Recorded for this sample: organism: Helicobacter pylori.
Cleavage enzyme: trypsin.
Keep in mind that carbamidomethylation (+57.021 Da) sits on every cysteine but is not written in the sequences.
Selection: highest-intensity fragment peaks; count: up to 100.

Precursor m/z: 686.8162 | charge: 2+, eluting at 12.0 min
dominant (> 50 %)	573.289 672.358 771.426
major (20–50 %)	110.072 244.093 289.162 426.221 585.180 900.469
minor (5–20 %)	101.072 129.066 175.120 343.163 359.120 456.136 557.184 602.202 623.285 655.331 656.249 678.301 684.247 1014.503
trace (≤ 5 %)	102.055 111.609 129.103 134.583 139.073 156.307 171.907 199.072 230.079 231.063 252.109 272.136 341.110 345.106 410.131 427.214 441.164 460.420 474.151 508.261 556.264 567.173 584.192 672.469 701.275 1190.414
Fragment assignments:
y5	672.358
y4	573.289
y6	771.426
y3	426.221
y2	289.162
y7	900.469
H immonium	110.072
b6-NH3	585.180
b3	244.093
y1	175.120
b5-NH3	456.136
b2	129.066
a2	101.072
b6	602.202
y8	1014.503
b4	359.120
precursor-NH3++	678.301
b7-NH3	684.247
internal-NEV	343.163
y5-NH3	655.331
internal-DDNE	474.151
internal-DN	230.079
y2-NH3	272.136
y4-NH3	556.264
internal-DDN	345.106
b4-H2O	341.110
b7	701.275
internal-HN	252.109
internal-DD	231.063
b6-H2O	584.192
E immonium	102.055
Interpretation: GADDNEVVFHNR (confidence 99%)
Molecular formula: C57H85N19O21; Share of listed intensity explained: 90%; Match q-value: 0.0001; Organism: Helicobacter pylori; Precursor neutral mass: 1371.618 Da